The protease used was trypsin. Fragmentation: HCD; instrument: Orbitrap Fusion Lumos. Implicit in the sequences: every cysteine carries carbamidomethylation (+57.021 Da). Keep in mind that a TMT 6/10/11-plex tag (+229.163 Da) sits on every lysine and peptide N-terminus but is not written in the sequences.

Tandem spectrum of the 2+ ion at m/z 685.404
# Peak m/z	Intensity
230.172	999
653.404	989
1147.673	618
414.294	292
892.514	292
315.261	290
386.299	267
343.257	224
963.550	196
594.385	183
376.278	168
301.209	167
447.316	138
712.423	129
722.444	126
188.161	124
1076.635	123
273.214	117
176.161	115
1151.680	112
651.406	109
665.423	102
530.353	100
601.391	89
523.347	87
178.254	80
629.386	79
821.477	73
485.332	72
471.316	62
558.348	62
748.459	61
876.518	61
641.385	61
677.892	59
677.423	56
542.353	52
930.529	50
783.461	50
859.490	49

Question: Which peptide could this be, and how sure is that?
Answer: IAGSM[Oxidation]AFKA
Confidence: near certain

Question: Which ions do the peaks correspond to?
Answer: tag ion 230.172, a1 315.261, b1 343.257, a2 386.299, b2 414.294, y2 447.316, b3 471.316, a4 530.353, b4 558.348, y3 594.385, b5-64 641.385, parent-64^2 653.404, y4 665.423, b6-64 712.423, y5-64 748.459, b7-64 859.490, y7-64 892.514, y8-64 963.550

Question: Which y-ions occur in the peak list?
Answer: y2, y3 and y4.